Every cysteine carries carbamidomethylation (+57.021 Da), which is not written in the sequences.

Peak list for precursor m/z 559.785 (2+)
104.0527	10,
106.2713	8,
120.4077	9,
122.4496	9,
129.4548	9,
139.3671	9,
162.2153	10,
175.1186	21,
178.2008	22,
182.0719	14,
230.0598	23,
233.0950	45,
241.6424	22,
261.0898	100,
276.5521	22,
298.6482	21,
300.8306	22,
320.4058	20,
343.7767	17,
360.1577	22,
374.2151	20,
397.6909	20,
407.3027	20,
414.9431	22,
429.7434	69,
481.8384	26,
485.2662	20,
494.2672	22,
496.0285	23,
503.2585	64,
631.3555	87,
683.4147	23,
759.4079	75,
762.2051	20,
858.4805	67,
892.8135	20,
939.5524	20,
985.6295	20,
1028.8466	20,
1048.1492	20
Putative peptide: MEVQKEAQR
Confidence: very strong
PTMs: none
Chemical formula: C45H79N15O16S
Monoisotopic mass: 1117.5550 Da
Share of listed intensity explained: 56%
Bonds covered: 7 of 8
Observed mass: 1117.555 Da
Fragment matches:
104.0527 imm. M
175.1186 y1
233.0950 a2
261.0898 b2
360.1577 b3
374.2151 y3
429.7434 y7++
485.2662 y8-H2O++
494.2672 y8++
503.2585 y4
631.3555 y5
759.4079 y6
858.4805 y7

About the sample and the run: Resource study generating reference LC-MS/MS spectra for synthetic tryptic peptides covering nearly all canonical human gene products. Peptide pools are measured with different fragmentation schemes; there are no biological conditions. The sample: run type: standard. Spectra were acquired by HCD fragmentation. These are synthetic peptides, not a digest.